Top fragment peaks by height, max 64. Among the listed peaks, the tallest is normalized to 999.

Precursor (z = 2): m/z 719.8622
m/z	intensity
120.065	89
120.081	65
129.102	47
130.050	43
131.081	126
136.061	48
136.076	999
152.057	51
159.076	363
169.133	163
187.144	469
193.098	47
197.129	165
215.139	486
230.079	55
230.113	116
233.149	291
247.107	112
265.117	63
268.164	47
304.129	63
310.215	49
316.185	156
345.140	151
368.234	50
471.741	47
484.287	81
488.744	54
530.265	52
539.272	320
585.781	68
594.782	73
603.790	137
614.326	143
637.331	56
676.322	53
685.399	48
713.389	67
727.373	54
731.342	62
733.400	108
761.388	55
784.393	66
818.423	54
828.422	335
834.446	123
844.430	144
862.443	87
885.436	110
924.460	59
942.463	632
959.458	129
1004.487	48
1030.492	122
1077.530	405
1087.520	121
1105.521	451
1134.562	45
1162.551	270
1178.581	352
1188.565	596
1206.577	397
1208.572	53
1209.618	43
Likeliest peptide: TGADLRVDGGYTLT
ID confidence: 99%
Chemical formula: C61H99N17O23
Mass error: -0.1 ppm
Matched intensity: 68%
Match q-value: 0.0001
From protein: D-arabinitol dehydrogenase ArbD, putative (AFUA_5G08900, Q4WUL7)
Position in protein: 379-392
Order not shown by the fragments: T1-G2, L5-R6
Marked peaks:
120.065  y1
131.081  a2
136.076  imm(Y)
159.076  b2
215.139  y2-H2O
230.079  internal DGG
230.113  b3
233.149  y2
247.107  internal YT-H2O
265.117  internal YT
316.185  y3-H2O
345.140  b4
471.741  b10^2+
484.287  internal DLRV
594.782  b12-H2O^2+
603.790  b12^2+
614.326  b6
685.399  a7
713.389  b7
828.422  b8
885.436  b9
924.460  b10-H2O
942.463  b10
1077.530  a11
1087.520  b11-H2O
1105.521  b11
1178.581  a12
1188.565  b12-H2O
1206.577  b12
1209.618  y11

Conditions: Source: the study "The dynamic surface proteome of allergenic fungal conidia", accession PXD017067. Recorded for this sample: strain: CEA10; material: resting conidia. Digestion protease: trypsin. Instrument of acquisition: Q Exactive.